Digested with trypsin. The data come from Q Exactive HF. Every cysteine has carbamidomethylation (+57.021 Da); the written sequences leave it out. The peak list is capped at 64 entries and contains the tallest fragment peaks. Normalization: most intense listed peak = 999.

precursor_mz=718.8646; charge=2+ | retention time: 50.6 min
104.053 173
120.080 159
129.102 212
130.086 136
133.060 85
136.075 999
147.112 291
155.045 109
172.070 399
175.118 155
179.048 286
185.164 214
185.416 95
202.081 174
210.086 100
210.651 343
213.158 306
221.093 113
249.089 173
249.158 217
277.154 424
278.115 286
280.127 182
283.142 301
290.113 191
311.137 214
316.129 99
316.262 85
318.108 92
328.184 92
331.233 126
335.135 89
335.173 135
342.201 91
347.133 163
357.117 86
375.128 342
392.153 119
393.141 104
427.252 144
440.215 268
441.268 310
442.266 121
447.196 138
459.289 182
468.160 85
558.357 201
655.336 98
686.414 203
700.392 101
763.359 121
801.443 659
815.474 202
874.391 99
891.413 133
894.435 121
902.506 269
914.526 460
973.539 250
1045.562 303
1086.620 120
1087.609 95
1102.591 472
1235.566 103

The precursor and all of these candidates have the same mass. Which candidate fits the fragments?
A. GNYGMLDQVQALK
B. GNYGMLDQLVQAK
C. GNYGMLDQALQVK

Answer: A

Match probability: 99%
Interpreted peaks: y_1+ (147.112) | y_3+ (331.233) | y_4+ (459.289) | y_5+ (558.357) | y_6+ (686.414) | y_7+ (801.443) | y_8+ (914.526) | y_9+ (1045.562) | y_10+ (1102.591) | b_2+ (172.070) | b_3+ (335.135) | b_4+ (392.153) | y_1-H2O+ (129.102) | y_1-NH3+ (130.086) | y_4-NH3+ (442.266) | b_2-NH3+ (155.045) | b_3-NH3+ (318.108) | b_4-NH3+ (375.128) | internal YG (221.093) | M immonium (104.053) | Y immonium (136.075)